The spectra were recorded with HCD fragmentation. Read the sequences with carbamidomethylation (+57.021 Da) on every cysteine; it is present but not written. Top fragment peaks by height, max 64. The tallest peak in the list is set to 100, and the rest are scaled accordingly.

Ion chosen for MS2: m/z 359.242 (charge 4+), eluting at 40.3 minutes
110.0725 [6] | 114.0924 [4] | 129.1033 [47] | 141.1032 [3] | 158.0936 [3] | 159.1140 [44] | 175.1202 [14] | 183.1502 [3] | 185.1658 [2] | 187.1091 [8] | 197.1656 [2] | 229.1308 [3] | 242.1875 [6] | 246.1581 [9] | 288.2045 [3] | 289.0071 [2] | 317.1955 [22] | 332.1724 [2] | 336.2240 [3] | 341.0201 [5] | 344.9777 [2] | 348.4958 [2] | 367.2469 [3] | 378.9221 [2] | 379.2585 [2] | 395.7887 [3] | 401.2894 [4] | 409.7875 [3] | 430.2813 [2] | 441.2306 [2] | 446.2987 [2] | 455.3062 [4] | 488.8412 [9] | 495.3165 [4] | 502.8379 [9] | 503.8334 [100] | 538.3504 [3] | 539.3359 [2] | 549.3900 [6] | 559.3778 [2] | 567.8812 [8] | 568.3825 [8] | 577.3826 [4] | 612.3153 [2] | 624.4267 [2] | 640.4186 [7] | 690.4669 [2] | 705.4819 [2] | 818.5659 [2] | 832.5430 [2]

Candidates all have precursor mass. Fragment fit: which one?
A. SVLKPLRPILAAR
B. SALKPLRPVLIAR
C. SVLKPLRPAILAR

Option A.

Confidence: confident
Ions assigned:
- 158.09: y1-NH3
- 159.11: a2
- 175.12: y1
- 187.11: b2
- 229.13: y2-NH3
- 242.19: int LK
- 246.16: y2
- 317.20: y3
- 336.22: y9^3+
- 367.25: int PLR
- 378.92: y10^3+
- 430.28: y4
- 446.30: b8^2+
- 455.31: y8^2+
- 495.32: y9-NH3^2+
- 502.84: b9^2+
- 503.83: y9^2+
- 559.38: b10^2+
- 567.88: y10^2+
- 568.38: y10^2+ isotope
- 577.38: int PLRPI
- 624.43: y11^2+
- 640.42: y6
- 690.47: int PLRPIL